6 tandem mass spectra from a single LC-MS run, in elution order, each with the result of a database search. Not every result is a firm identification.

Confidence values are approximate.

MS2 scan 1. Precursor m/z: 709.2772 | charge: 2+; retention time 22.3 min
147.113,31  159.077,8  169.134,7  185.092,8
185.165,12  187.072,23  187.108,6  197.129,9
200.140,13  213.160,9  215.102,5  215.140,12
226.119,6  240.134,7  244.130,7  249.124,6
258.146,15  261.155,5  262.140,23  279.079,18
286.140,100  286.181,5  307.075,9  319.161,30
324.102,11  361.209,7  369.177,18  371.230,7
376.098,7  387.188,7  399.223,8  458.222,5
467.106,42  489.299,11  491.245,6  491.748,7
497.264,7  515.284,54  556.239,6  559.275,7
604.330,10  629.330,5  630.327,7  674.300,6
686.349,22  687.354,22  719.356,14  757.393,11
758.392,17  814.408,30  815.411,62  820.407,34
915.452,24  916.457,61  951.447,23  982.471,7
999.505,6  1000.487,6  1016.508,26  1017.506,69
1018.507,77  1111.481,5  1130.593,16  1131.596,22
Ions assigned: 147.113 -> y1 | 262.140 -> y2 | 361.209 -> y3 | 489.299 -> y4 | 604.330 -> y5 | 719.356 -> y6 | 820.407 -> y7 | 951.447 -> y8 | 1111.481 -> y9 | 556.239 -> y9^2 | 307.075 -> b2 | 467.106 -> b3 | 244.130 -> y2-H2O | 279.079 -> a2 | 458.222 -> DDKV internal
Candidate: C(pyrocam)YC(cam)MTDDKVDK
How sure: leaning, 75%

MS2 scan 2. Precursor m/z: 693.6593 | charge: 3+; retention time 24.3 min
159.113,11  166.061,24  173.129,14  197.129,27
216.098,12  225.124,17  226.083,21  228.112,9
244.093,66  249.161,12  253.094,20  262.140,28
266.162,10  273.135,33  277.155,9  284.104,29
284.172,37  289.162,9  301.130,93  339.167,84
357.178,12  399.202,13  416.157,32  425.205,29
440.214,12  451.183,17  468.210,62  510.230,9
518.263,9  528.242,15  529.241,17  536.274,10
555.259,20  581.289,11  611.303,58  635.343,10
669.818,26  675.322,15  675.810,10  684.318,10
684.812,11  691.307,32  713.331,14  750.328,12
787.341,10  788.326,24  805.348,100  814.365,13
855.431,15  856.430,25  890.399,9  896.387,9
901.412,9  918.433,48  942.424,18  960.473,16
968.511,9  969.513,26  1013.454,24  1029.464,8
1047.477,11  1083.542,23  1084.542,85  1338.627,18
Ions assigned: 289.162 -> y2 | 555.259 -> y4 | 814.365 -> y6 | 942.424 -> y7 | 1013.454 -> y8 | 1338.627 -> y11 | 669.818 -> y11^2 | 713.331 -> y12^2 | 890.399 -> y15^2 | 159.113 -> a2
Candidate: VSID(-h2o)EQSPDIAQC(cam)VHENR
How sure: doubtful, 25%
Not ruled out: VSIDE(-h2o)QSPDIAQC(cam)VHENR, doubtful, 10%
These differ only in where the modification sits.

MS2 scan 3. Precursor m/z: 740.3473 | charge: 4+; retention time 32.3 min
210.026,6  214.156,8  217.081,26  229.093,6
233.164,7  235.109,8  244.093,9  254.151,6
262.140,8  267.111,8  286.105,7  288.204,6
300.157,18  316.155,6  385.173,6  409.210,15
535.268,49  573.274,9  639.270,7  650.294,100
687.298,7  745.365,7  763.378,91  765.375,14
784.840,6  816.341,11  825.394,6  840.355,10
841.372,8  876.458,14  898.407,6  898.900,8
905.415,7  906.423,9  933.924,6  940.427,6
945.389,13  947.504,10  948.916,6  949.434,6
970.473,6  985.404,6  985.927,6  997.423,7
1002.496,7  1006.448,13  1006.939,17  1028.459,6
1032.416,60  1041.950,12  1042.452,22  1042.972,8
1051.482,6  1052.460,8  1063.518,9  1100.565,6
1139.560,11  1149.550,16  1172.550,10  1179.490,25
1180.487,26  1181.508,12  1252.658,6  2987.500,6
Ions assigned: 288.204 -> y2 | 535.268 -> y4 | 650.294 -> y5 | 763.378 -> y6 | 876.458 -> y7 | 947.504 -> y8 | 1149.550 -> y10 | 217.081 -> b2 | 840.355 -> b8 | 784.840 -> b14^2 | 905.415 -> b16^2 | 948.916 -> b17^2 | 1006.448 -> b18^2 | 1041.950 -> b19^2 | 745.365 -> y6-H2O | 1002.496 -> y17-H2O^2 | 1051.482 -> y18-NH3^2 | 286.105 -> b3-H2O | 385.173 -> b4-H2O | 940.427 -> b17-NH3^2 | 997.423 -> b18-H2O^2 | 244.093 -> NE internal | 300.157 -> DAI internal | 1042.452 -> b19^2 13C
Candidate: SESVNEGHPDKIC(cam)DQISDAILDSC(cam)LR
How sure: fairly confident, 90%

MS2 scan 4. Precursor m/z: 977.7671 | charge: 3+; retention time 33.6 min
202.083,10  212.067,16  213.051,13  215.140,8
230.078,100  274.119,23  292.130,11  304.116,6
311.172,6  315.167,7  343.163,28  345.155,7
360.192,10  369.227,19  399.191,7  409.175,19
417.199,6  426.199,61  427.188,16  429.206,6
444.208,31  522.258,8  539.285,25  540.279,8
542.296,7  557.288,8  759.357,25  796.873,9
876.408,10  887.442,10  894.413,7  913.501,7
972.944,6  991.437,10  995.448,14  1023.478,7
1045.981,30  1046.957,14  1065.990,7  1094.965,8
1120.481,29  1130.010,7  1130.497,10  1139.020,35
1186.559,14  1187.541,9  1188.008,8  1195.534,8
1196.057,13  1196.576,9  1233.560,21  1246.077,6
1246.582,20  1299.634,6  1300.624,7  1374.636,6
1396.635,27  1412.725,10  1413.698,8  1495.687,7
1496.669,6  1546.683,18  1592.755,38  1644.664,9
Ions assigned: 1644.664 -> y14 | 1094.965 -> y19^2 | 1188.008 -> y20^2 | 230.078 -> b2 | 343.163 -> b3 | 444.208 -> b4 | 557.288 -> b5 | 429.206 -> y4-H2O | 759.357 -> y7-H3PO4 | 887.442 -> y8-H3PO4 | 1246.582 -> y11-H3PO4 | 1374.636 -> y12-H3PO4 | 1546.683 -> y14-H3PO4 | 894.413 -> y16-H3PO4^2 | 995.448 -> y18-H3PO4^2 | 1045.981 -> y19-H3PO4^2 | 1139.020 -> y20-H3PO4^2 | 1246.077 -> y22-H3PO4^2 | 212.067 -> b2-H2O | 213.051 -> b2-NH3 | 426.199 -> b4-H2O | 427.188 -> b4-NH3 | 539.285 -> b5-H2O | 202.083 -> a2 | 315.167 -> a3 | 215.140 -> LT internal | 304.116 -> TSD internal | 417.199 -> TSDL internal
Candidate: DNLTLWTSDLQGDQTEEKS(ph)KDEGLE
How sure: fairly confident, 95%

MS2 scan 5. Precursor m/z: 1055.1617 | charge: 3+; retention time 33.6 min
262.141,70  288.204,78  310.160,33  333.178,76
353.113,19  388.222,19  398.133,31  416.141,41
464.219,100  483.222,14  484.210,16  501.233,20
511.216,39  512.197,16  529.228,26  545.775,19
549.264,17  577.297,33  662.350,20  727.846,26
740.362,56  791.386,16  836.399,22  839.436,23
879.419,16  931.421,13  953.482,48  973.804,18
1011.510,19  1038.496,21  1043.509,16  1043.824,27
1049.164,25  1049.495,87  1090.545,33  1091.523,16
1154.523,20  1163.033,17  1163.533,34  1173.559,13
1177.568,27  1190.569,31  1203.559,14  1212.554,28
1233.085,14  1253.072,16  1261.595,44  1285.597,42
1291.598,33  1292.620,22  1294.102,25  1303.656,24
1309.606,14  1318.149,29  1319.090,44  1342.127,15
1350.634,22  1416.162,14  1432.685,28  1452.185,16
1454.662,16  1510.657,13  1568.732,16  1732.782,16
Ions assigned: 262.141 -> y2 | 333.178 -> y3 | 464.219 -> y4 | 577.297 -> y5 | 740.362 -> y6 | 839.436 -> y7 | 953.482 -> y8 | 1090.545 -> y9 | 545.775 -> y9^2 | 1177.568 -> y10 | 1291.598 -> y11 | 1454.662 -> y12 | 727.846 -> y12^2 | 1568.732 -> y13 | 1233.085 -> y18^2 | 1261.595 -> y19^2 | 1318.149 -> y20^2 | 973.804 -> y23^3 | 416.141 -> b4 | 529.228 -> b5 | 836.399 -> b8 | 1190.569 -> b9 | 1303.656 -> b10 | 1432.685 -> b11 | 1163.033 -> b18^2 | 1212.554 -> b19^2 | 1294.102 -> b20^2 | 1350.634 -> b21^2 | 1416.162 -> b22^2 | 1253.072 -> y19-NH3^2 | 1309.606 -> y20-NH3^2 | 398.133 -> b4-H2O | 511.216 -> b5-H2O | 512.197 -> b5-NH3 | 1173.559 -> b9-NH3 | 1154.523 -> b18-NH3^2 | 1203.559 -> b19-H2O^2 | 1285.597 -> b20-NH3^2 | 1342.127 -> b21-NH3^2 | 501.233 -> a5 | 1049.164 -> p-H2O^3 | 1049.495 -> p-NH3^3 | 549.264 -> GHK(bio) internal | 662.350 -> LGHK(bio) internal | 1163.533 -> b18^2 13C
Candidate: EDGNILGHK(bio)LEYNYNSHNVYIMADK
How sure: fairly confident, 90%

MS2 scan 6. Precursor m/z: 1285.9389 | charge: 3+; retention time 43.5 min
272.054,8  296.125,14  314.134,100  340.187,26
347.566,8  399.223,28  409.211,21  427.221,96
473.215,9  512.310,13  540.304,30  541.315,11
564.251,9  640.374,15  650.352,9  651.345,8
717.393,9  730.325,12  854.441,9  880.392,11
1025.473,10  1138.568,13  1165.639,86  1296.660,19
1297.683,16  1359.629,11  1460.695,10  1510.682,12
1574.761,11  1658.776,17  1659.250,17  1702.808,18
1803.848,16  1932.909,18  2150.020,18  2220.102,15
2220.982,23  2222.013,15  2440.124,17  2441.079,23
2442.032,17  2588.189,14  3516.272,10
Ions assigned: 717.393 -> y6 | 854.441 -> y7 | 1165.639 -> y10 | 1296.660 -> y11 | 1702.808 -> y14 | 1803.848 -> y15 | 1932.909 -> y16 | 2440.124 -> y21 | 1359.629 -> y23^2 | 1658.776 -> y30^2 | 314.134 -> b3 | 427.221 -> b4 | 540.304 -> b5 | 1025.473 -> b11 | 1138.568 -> b12 | 296.125 -> b3-H2O | 409.211 -> b4-H2O | 650.352 -> b7-H2O | 399.223 -> a4 | 512.310 -> a5 | 340.187 -> PEL internal | 473.215 -> HYAT internal
Candidate: SPELIGAGDQGIMFGYATDETENYMPLTHHYATLL
How sure: fairly confident, 90%

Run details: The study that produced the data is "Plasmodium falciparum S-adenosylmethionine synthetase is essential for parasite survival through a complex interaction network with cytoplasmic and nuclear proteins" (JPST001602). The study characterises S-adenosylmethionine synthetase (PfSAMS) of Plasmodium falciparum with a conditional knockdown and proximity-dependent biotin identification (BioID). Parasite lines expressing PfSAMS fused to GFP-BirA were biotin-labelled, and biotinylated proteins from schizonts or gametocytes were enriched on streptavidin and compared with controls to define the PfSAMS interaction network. Sample details: organism: Plasmodium falciparum; strain: NF54; extract: streptavidin pull-down of biotinylated proteins; method: nanoLC-MS/MS Orbitrap Exploris 480 DDA positive mode. The peptides result from digestion with trypsin. Ion dissociation was performed by HCD.